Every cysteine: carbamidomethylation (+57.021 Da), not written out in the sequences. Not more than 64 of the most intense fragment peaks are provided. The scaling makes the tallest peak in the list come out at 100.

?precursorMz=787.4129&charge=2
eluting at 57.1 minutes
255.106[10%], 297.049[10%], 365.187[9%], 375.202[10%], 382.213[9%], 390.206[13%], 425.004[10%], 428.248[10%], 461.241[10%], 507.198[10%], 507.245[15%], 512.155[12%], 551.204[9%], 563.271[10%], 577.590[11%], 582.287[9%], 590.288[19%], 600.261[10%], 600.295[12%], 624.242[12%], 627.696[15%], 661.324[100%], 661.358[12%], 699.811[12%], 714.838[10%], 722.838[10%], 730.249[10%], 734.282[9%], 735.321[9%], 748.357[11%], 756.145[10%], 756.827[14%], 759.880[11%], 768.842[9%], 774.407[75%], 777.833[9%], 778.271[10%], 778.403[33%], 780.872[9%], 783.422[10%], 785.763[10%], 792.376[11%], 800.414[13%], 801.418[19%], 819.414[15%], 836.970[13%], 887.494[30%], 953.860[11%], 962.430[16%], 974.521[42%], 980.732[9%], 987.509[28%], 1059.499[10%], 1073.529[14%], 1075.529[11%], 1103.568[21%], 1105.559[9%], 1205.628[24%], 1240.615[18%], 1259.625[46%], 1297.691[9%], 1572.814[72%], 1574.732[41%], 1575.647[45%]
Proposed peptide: LGQATESLIAEASAGR
ID confidence: 99%
PTMs: none
Calculated monoisotopic mass: 1572.8107 Da
Precursor error: +0.3 ppm
Bond coverage: 8 of 15
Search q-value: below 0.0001
Interpreted peaks: 390.206: y4, 461.241: y5, 582.287: b6-H2O, 590.288: y6, 600.295: b6, 661.324: y7, 774.407: y8, 778.403: prec-H2O 2+, 800.414: b8, 887.494: y9, 974.521: y10, 1103.568: y11

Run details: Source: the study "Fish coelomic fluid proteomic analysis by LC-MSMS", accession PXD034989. The enzyme used for digestion was trypsin. Instrument: timsTOF Pro.